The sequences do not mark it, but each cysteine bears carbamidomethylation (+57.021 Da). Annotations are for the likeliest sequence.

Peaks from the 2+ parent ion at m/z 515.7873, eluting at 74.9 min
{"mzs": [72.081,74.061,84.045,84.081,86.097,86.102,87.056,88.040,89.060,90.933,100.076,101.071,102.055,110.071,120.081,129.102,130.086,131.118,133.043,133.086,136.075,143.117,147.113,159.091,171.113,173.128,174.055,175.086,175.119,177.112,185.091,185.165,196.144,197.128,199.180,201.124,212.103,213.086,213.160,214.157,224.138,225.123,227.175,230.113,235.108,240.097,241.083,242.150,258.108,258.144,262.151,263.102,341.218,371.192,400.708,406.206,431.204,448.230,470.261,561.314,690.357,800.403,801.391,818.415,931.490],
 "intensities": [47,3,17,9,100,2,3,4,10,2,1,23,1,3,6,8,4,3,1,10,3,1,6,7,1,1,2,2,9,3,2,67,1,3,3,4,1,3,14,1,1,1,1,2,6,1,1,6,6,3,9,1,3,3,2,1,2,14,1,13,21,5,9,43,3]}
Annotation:
175.119	y1
262.151	y2
448.230	y3
561.314	y4
690.357	y5
818.415	y6
931.490	y7
213.160	b2
341.218	b3
470.261	b4
431.204	y3-NH3
800.403	y6-H2O
801.391	y6-NH3
400.708	y6-H2O++
185.165	a2
214.157	internal IQ-CO
230.113	internal QE-CO
240.097	internal QE-H2O
242.150	internal IQ
258.108	internal QE
371.192	internal IQE
72.081	immonium V
84.045	immonium E-H2O
86.097	immonium L/I
101.071	immonium Q
102.055	immonium E
159.091	immonium W
ID: VIQEIWSR
Confidence: 0.99
Competing matches: -
Mods: none
Intensity explained: 78%
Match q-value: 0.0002
Observed mass: 1029.560 Da
Residues the ladder does not order: none

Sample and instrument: Origin (species): Taeniopygia guttata. Conditions of this sample: run type: fraction series; extract: RIPA buffer protein extract, SDS-PAGE in-gel tryptic digest. Protease used: trypsin. For these measurements the instrument was Q Exactive and fragmentation was done by HCD.